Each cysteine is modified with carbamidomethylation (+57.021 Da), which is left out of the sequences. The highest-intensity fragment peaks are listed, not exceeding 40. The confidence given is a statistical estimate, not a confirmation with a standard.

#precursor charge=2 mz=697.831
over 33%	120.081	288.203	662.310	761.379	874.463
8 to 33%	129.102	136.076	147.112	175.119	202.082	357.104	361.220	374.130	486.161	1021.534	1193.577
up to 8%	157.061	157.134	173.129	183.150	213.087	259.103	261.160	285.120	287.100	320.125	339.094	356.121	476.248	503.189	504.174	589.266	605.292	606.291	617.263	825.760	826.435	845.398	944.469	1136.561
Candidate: SNGDFLVGEDSVR - almost certain, 99%
PTMs: none
Calculated monoisotopic mass: 1393.6474 Da
Source protein: Complement C4B (Chido/Rodgers blood group) (LOC127366977, A0A8C4ES51)
Measured neutral mass: 1393.647 Da
Residues whose order the peaks leave open: S1-N2, S11-V12
Fragment ions:
ion	m/z
imm(F)	120.081
y1	175.119
b2	202.082
b3	259.103
internal-FL	261.160
internal-NGD	287.100
internal-GDF	320.125
b4-H2O	356.121
b4-NH3	357.104
y3	361.220
b4	374.130
y4	476.248
b5-H2O	503.189
b5-NH3	504.174
y5	605.292
b6-NH3	617.263
y6	662.310
y7	761.379
y8	874.463
y9	1021.534
y10	1136.561
y11	1193.577

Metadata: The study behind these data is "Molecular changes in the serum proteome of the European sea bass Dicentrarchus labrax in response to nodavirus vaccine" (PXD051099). The sample is from Dicentrarchus labrax. The sample: material: blood serum. Proteolytic enzyme: trypsin. The instrument in this experiment was Orbitrap Exploris 480.